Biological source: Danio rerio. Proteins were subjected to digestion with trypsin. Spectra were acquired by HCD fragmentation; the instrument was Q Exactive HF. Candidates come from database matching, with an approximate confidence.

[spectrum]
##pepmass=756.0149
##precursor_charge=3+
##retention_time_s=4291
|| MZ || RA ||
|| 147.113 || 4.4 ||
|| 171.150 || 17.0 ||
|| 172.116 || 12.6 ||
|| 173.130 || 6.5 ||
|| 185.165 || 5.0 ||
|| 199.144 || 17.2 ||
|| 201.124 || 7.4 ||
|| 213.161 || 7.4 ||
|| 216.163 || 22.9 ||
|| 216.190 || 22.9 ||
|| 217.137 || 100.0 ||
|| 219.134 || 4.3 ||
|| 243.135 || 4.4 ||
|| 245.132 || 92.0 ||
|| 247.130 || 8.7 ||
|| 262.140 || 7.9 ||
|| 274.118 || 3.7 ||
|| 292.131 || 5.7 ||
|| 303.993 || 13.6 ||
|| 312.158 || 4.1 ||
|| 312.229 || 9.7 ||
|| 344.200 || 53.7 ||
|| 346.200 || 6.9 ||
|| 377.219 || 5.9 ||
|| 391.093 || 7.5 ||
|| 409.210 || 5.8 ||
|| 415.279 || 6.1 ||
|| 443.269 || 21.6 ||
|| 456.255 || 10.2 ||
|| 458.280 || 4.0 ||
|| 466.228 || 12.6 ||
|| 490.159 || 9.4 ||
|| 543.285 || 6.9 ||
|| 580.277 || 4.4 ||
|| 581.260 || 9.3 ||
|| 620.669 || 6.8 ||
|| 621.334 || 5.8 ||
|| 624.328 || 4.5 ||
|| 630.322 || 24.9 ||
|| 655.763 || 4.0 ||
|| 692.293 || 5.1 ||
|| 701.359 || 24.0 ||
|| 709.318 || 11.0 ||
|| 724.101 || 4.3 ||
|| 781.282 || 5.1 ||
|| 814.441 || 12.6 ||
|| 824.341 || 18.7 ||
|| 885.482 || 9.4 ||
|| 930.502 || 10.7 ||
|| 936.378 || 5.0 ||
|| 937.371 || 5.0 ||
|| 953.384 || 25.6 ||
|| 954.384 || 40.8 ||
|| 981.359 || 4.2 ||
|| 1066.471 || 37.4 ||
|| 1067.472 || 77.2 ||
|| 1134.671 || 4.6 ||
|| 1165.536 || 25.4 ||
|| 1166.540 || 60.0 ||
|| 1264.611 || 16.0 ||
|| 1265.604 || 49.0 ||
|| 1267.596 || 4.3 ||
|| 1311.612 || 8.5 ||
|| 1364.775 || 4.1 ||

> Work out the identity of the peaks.
456.255 = y4; 543.285 = y5 +S; 630.322 = y6 +S; 701.359 = y7 +A; 814.441 = y8 +L; 885.482 = y9 +A; 391.093 = b3 +DC(cam)D; 490.159 = b4 +V; 781.282 = b6 +QY; 981.359 = b8 +AE

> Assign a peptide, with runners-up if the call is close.
DC(cam)DVQYAELDTAALASSPSPR
Est. probability: 0.99
Probably mixed in: MIVVIEDQDGFDK, charge 2, m/z 754.87; its peaks: 147.113 = y1; 245.132 = b2; 262.140 = y2; 344.200 = b3; 409.210 = y3; 443.269 = b4; 466.228 = y4; 581.260 = y5; 709.318 = y6; 824.341 = y7; 953.384 = y8; 1066.471 = y9; 1165.536 = y10; 1264.611 = y11